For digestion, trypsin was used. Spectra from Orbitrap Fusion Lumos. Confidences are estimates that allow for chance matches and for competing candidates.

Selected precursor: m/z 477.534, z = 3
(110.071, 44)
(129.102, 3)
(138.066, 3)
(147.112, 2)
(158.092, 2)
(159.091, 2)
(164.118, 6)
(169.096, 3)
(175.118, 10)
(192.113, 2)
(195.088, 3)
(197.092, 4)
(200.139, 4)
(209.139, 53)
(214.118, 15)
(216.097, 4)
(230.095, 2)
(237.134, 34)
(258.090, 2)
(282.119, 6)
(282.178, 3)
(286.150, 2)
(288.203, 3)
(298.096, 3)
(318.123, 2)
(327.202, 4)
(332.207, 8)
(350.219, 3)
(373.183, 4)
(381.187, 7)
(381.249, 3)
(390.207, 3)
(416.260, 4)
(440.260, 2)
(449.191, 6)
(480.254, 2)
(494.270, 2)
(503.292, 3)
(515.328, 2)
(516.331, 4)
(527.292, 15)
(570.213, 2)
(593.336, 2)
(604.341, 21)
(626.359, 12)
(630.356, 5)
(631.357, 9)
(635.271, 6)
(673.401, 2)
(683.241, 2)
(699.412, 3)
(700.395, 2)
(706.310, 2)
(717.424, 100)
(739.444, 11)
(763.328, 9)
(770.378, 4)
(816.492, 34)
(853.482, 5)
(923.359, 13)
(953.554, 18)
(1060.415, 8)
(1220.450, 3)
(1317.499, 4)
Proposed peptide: IPC(cam)HC(cam)GAWNC(cam)R
Confidence in the match: secure, 99%
Mods: carbamidomethylation on C3, carbamidomethylation on C5 and carbamidomethylation on C10
Explained intensity: 20%
Backbone bonds with an ion: 9 of 10
Precursor neutral mass: 1429.580 Da
Residues whose order the peaks leave open: N9-C10
Ion assignments:
(110.071, 44) "imm. H"
(129.102, 3) "none"
(138.066, 3) "none"
(147.112, 2) "none"
(158.092, 2) "y1-NH3"
(159.091, 2) "imm. W"
(164.118, 6) "none"
(169.096, 3) "none"
(175.118, 10) "y1"
(192.113, 2) "none"
(195.088, 3) "none"
(197.092, 4) "none"
(200.139, 4) "none"
(209.139, 53) "none"
(214.118, 15) "none"
(216.097, 4) "none"
(230.095, 2) "none"
(237.134, 34) "none"
(258.090, 2) "none"
(282.119, 6) "none"
(282.178, 3) "none"
(286.150, 2) "none"
(288.203, 3) "none"
(298.096, 3) "none"
(318.123, 2) "y2-NH3"
(327.202, 4) "none"
(332.207, 8) "none"
(350.219, 3) "none"
(373.183, 4) "none"
(381.187, 7) "none"
(381.249, 3) "none"
(390.207, 3) "none"
(416.260, 4) "none"
(440.260, 2) "none"
(449.191, 6) "y3"
(480.254, 2) "none"
(494.270, 2) "none"
(503.292, 3) "none"
(515.328, 2) "none"
(516.331, 4) "none"
(527.292, 15) "none"
(570.213, 2) "none"
(593.336, 2) "none"
(604.341, 21) "none"
(626.359, 12) "none"
(630.356, 5) "none"
(631.357, 9) "none"
(635.271, 6) "y4"
(673.401, 2) "none"
(683.241, 2) "none"
(699.412, 3) "none"
(700.395, 2) "none"
(706.310, 2) "y5"
(717.424, 100) "none"
(739.444, 11) "none"
(763.328, 9) "y6"
(770.378, 4) "none"
(816.492, 34) "none"
(853.482, 5) "none"
(923.359, 13) "y7"
(953.554, 18) "none"
(1060.415, 8) "y8"
(1220.450, 3) "y9"
(1317.499, 4) "y10"